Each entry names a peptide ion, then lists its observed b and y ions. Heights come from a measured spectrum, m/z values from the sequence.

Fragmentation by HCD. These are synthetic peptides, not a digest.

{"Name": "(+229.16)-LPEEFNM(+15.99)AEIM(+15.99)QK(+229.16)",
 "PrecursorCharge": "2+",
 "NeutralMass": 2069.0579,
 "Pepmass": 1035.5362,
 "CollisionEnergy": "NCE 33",
 "peaks": [[343.254,999,"b(1)"],[376.276,179,"y(1)"],[504.334,149,"y(2)"],[569.350,104,"b(3)"],[651.370,89,"y(3)"],[698.392,134,"b(4)"],[764.454,60,"y(4)"],[845.461,60,"b(5)"],[864.413,60,"y(12)++"],[893.496,45,"y(5)"],[959.504,60,"b(6)"],[964.534,45,"y(6)"],[1106.539,15,"b(7)"],[1306.619,15,"b(9)"],[1419.703,15,"b(10)"]]}

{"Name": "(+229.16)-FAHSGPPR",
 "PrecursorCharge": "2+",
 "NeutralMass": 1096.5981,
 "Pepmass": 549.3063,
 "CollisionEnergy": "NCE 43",
 "peaks": [[175.119,400,"y(1)"],[365.198,679,"b(5)++"],[369.224,270,"y(3)"],[377.239,609,"b(1)"],[413.724,529,"b(6)++"],[426.246,260,"y(4)"],[448.276,999,"b(2)"],[513.278,400,"y(5)"],[585.335,529,"b(3)"],[650.337,390,"y(6)"],[672.367,260,"b(4)"],[721.374,400,"y(7)"],[729.388,470,"b(5)"]]}

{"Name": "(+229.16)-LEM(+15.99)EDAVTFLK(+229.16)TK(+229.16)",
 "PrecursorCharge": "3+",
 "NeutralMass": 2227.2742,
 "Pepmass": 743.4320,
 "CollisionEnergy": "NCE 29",
 "peaks": [[343.254,500,"b(1)"],[376.276,659,"y(1)"],[417.794,190,"y(3)++"],[472.297,549,"b(2)"],[474.336,270,"y(4)++"],[477.323,669,"y(2)"],[547.871,420,"y(5)++"],[598.394,450,"y(6)++"],[647.929,150,"y(7)++"],[683.447,999,"y(8)++"],[740.961,220,"y(9)++"],[748.375,60,"b(4)"],[834.581,470,"y(3)"],[863.402,290,"b(5)"],[876.486,150,"b(11)++"],[879.000,70,"y(11)++"],[934.439,240,"b(6)"],[943.521,130,"y(12)++"],[947.665,340,"y(4)"],[1033.507,130,"b(7)"],[1094.734,270,"y(5)"],[1134.555,80,"b(8)"],[1195.781,400,"y(6)"],[1281.623,40,"b(9)"],[1294.850,70,"y(7)"],[1365.887,40,"y(8)"],[1480.914,30,"y(9)"],[1853.013,60,"b(12)"]]}

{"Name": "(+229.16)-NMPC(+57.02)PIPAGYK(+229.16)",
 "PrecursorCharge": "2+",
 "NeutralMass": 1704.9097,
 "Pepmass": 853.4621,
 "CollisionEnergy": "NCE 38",
 "peaks": [[344.213,999,"b(1)"],[376.276,300,"y(1)"],[382.729,30,"y(5)++"],[475.254,509,"b(2)"],[539.339,90,"y(2)"],[572.306,60,"b(3)"],[596.361,250,"y(3)"],[667.398,70,"y(4)"],[732.337,210,"b(4)"],[764.450,899,"y(5)"],[829.390,40,"b(5)"],[877.534,40,"y(6)"],[942.474,100,"b(6)"],[974.587,130,"y(7)"],[1231.671,50,"y(9)"]]}

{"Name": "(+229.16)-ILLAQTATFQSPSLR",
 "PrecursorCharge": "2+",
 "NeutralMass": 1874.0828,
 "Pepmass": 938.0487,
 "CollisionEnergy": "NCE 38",
 "peaks": [[175.119,270,"y(1)"],[288.203,40,"y(2)"],[343.254,999,"b(1)"],[456.338,849,"b(2)"],[472.288,190,"y(4)"],[559.320,100,"y(5)"],[569.422,500,"b(3)"],[640.460,290,"b(4)"],[687.378,60,"y(6)"],[768.518,180,"b(5)"],[834.447,80,"y(7)"],[869.566,100,"b(6)"],[935.495,80,"y(8)"],[940.603,90,"b(7)"],[1006.532,120,"y(9)"],[1041.651,80,"b(8)"],[1107.579,140,"y(10)"],[1188.719,20,"b(9)"],[1235.638,150,"y(11)"],[1306.675,260,"y(12)"],[1316.778,20,"b(10)"],[1403.810,30,"b(11)"],[1419.759,160,"y(13)"],[1532.843,170,"y(14)"]]}

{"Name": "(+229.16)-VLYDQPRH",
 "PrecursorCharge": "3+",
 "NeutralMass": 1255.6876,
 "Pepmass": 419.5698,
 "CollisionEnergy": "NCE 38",
 "peaks": [[156.077,230,"y(1)"],[205.119,70,"y(3)++"],[312.178,70,"y(2)"],[329.239,999,"b(1)"],[409.231,500,"y(3)"],[442.323,989,"b(2)"],[537.289,120,"y(4)"],[605.386,160,"b(3)"],[652.316,90,"y(5)"],[720.413,210,"b(4)"],[815.379,20,"y(6)"]]}

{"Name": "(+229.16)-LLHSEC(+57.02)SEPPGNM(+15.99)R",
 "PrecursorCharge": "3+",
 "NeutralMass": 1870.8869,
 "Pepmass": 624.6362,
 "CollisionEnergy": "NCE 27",
 "peaks": [[175.119,20,"y(1)"],[295.639,70,"y(5)++"],[297.202,120,"b(3)++"],[340.718,130,"b(4)++"],[343.254,20,"b(1)"],[344.166,919,"y(6)++"],[405.240,350,"b(5)++"],[456.338,100,"b(2)"],[485.255,410,"b(6)++"],[493.219,30,"y(4)"],[528.771,200,"b(7)++"],[532.218,30,"y(9)++"],[590.271,240,"y(5)"],[593.292,999,"b(8)++"],[593.397,190,"b(3)"],[641.819,160,"b(9)++"],[680.429,50,"b(4)"],[687.324,939,"y(6)"],[809.472,70,"b(5)"],[816.367,70,"y(7)"],[903.399,90,"y(8)"],[969.503,30,"b(6)"],[1056.535,10,"b(7)"],[1063.430,70,"y(9)"],[1185.577,120,"b(8)"],[1192.472,20,"y(10)"]]}

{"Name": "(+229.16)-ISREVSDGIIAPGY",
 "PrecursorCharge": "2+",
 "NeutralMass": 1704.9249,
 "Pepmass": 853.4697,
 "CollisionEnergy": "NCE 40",
 "peaks": [[182.081,50,"y(1)"],[239.103,140,"y(2)"],[336.155,999,"y(3)"],[343.254,150,"b(1)"],[407.193,110,"y(4)"],[430.286,60,"b(2)"],[508.782,659,"b(7)++"],[537.293,769,"b(8)++"],[593.835,460,"b(9)++"],[650.377,190,"b(10)++"],[715.430,70,"b(4)"],[1016.557,509,"b(7)"],[1073.579,330,"b(8)"],[1186.663,220,"b(9)"],[1299.747,50,"b(10)"]]}

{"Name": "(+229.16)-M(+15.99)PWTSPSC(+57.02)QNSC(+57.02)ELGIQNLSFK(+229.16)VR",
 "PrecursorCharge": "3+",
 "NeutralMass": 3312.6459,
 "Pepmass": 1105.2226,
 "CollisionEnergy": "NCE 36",
 "peaks": [[175.119,500,"y(1)"],[274.187,140,"y(2)"],[316.226,50,"y(3)++"],[377.206,999,"b(1)"],[389.760,70,"y(4)++"],[433.276,140,"y(5)++"],[474.258,40,"b(2)"],[489.819,80,"y(6)++"],[546.840,100,"y(7)++"],[610.869,320,"y(8)++"],[631.445,130,"y(3)"],[660.338,290,"b(3)"],[667.411,150,"y(9)++"],[695.922,420,"y(10)++"],[752.464,390,"y(11)++"],[761.385,410,"b(4)"],[778.514,200,"y(4)"],[816.985,90,"y(12)++"],[848.417,679,"b(5)"],[865.546,619,"y(5)"],[897.001,110,"y(13)++"],[940.517,270,"y(14)++"],[978.630,290,"y(6)"],[997.538,220,"y(15)++"],[1032.502,180,"b(7)"],[1061.568,150,"y(16)++"],[1092.673,569,"y(7)"],[1141.583,130,"y(17)++"],[1192.533,100,"b(8)"],[1220.731,819,"y(8)"],[1233.625,799,"y(19)++"],[1277.141,320,"y(20)++"],[1320.591,100,"b(9)"],[1333.815,250,"y(9)"],[1390.837,939,"y(10)"],[1469.231,350,"y(23)++"],[1503.921,300,"y(11)"],[1632.964,130,"y(12)"],[1792.994,90,"y(13)"]]}

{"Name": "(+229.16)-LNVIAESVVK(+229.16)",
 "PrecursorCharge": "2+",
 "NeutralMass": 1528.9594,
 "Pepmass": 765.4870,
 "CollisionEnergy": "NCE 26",
 "peaks": [[343.254,559,"b(1)"],[376.276,819,"y(1)"],[457.297,110,"b(2)"],[475.344,509,"y(2)"],[556.366,759,"b(3)"],[574.413,130,"y(3)"],[661.445,859,"y(4)"],[669.450,999,"b(4)"],[740.487,460,"b(5)"],[790.487,380,"y(5)"],[861.524,899,"y(6)"],[869.529,729,"b(6)"],[956.561,310,"b(7)"],[974.608,619,"y(7)"],[1055.630,539,"b(8)"],[1154.698,619,"b(9)"],[1187.720,609,"y(9)"]]}

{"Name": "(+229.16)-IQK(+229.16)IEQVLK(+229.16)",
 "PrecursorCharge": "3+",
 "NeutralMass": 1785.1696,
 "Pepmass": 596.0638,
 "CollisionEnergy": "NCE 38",
 "peaks": [[343.254,280,"b(1)"],[376.276,999,"y(1)"],[414.789,390,"b(3)++"],[471.331,320,"b(4)++"],[489.360,529,"y(2)"],[535.852,659,"b(5)++"],[588.428,280,"y(3)"],[599.882,829,"b(6)++"],[649.416,470,"b(7)++"],[658.439,130,"y(7)++"],[705.958,240,"b(8)++"],[716.487,240,"y(4)"],[722.469,410,"y(8)++"],[845.529,190,"y(5)"],[958.613,80,"y(6)"],[1070.697,30,"b(5)"],[1198.756,20,"b(6)"],[1297.824,20,"b(7)"]]}

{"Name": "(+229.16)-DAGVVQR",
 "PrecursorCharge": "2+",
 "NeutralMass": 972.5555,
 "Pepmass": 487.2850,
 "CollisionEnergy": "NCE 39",
 "peaks": [[175.119,819,"y(1)"],[303.178,50,"y(2)"],[345.197,270,"b(1)"],[402.246,60,"y(3)"],[416.234,90,"b(2)"],[473.256,370,"b(3)"],[558.336,80,"y(5)"],[572.324,999,"b(4)"],[629.373,739,"y(6)"],[671.393,559,"b(5)"],[799.451,170,"b(6)"]]}

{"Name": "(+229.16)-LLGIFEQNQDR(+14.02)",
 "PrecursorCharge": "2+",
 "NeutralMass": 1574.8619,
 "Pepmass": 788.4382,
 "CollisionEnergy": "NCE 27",
 "peaks": [[189.135,999,"y(1)"],[304.162,40,"y(2)"],[343.254,859,"b(1)"],[432.220,30,"y(3)"],[456.338,649,"b(2)"],[513.360,230,"b(3)"],[546.263,50,"y(4)"],[617.315,30,"y(10)++"],[626.444,380,"b(4)"],[674.322,210,"y(5)"],[773.512,90,"b(5)"],[803.364,60,"y(6)"],[902.555,120,"b(6)"],[950.433,140,"y(7)"],[1030.613,40,"b(7)"],[1063.517,30,"y(8)"],[1120.538,90,"y(9)"]]}